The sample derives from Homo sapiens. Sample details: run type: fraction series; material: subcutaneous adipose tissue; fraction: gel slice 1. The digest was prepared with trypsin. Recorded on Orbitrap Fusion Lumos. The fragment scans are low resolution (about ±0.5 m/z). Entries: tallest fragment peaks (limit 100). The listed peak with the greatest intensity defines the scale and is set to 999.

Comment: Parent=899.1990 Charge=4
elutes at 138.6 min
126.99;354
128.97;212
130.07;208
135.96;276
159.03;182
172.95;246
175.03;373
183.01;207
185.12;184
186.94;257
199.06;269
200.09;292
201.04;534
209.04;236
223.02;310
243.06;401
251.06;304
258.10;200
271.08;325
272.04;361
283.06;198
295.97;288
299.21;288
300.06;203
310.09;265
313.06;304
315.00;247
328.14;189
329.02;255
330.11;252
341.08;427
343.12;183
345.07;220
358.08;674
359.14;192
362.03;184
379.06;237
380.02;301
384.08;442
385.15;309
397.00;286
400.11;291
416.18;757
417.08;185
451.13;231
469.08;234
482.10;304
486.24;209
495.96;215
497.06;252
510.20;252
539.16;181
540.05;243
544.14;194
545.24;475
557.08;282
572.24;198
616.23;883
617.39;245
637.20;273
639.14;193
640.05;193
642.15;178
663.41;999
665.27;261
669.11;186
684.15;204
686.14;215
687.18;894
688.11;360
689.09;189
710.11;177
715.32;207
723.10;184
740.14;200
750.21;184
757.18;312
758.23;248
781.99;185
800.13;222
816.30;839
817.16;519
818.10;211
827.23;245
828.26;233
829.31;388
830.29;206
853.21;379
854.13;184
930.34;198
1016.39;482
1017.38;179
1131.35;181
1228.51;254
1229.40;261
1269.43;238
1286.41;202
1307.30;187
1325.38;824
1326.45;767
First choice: no reliable match
Measured neutral mass: 3592.767 Da